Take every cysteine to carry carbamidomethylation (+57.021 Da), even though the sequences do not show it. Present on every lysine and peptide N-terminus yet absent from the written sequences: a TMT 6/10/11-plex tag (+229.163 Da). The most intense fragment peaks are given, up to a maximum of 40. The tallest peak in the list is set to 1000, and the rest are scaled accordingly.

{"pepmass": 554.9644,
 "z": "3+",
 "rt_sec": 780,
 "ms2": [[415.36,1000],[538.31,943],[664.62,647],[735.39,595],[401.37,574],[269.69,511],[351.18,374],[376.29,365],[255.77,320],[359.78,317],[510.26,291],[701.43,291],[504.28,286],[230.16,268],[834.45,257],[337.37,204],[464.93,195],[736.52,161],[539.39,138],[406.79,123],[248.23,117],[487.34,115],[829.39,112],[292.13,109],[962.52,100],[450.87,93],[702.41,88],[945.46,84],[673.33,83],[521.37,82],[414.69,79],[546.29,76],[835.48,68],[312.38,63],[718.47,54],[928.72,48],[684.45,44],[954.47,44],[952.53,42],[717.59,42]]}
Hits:
#1 GNHYQVACQK, 0.99
Formula: C66[13C]8H117N19[15N]2O20S
Calculated mass: 1661.8714 Da
Cleavages seen: 7 of 9
Order not fixed by the main ion series: G1-N2, A7-C8
What each peak is:
m/z 415.36: b(5)++
m/z 538.31: b(3)
m/z 735.39: y(4)
m/z 401.37: b(2)
m/z 269.69: b(3)++
m/z 351.18: b(4)++
m/z 376.29: y(1)
m/z 510.26: a(3)
m/z 701.43: b(4)
m/z 504.28: y(2)
m/z 834.45: y(5)
m/z 464.93: b(6)++
m/z 736.52: y(4) isotope
m/z 539.39: b(3) isotope
m/z 487.34: y(2)-NH3
m/z 829.39: b(5)
m/z 962.52: y(6)
m/z 702.41: b(4) isotope
m/z 945.46: y(6)-NH3
m/z 673.33: a(4)
m/z 835.48: y(5) isotope
m/z 718.47: y(4)-NH3
m/z 684.45: b(4)-NH3

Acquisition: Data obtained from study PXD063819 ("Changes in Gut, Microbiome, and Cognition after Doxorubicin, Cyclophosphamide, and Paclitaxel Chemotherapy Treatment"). This one is from Mus musculus. Digestion was done with trypsin. Data were collected on Orbitrap Eclipse. Low-resolution MS/MS; allow 0.5 m/z on fragment masses.